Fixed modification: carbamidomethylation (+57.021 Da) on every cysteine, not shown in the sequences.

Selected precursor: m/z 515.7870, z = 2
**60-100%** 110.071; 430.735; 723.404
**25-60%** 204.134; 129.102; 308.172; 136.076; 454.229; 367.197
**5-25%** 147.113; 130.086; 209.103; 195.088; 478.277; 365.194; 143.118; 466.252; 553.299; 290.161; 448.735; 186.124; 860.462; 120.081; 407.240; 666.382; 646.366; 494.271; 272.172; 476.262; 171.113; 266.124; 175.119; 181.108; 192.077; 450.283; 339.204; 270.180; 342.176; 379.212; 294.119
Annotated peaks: 147.113: y1 +K, 204.134: y2 +G, 367.197: y3 +Y, 454.229: y4 +S, 553.299: y5 +V, 666.382: y6 +I, 723.404: y7 +G, 860.462: y8 +H, 430.735: y8^2, 466.252: y9^2 +A, 171.113: b2 +VA, 308.172: b3 +H, 365.194: b4 +G, 478.277: b5 +I, 129.102: y1-H2O, 130.086: y1-NH3, 186.124: y2-H2O, 290.161: b3-H2O, 646.366: b7-H2O, 143.118: a2, 450.283: a5, 181.108: AH-CO internal, 195.088: HG internal, 209.103: AH internal, 266.124: AHG internal, 270.180: GIV internal, 407.240: HGIV internal, 110.071: H immonium, 136.076: Y immonium
Best hit: VAHGIVSYGK
Certainty: high
PTMs: none
Elemental formula: C47H75N13O13
Calculated monoisotopic mass: 1029.5607 Da
Mass error: -1.2 ppm
Intensity explained: 89%
Source protein: Cathepsin G (CTSG, P08311)
Order not shown by the fragments: none

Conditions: Taxon: Homo sapiens. The spectra were recorded with HCD fragmentation.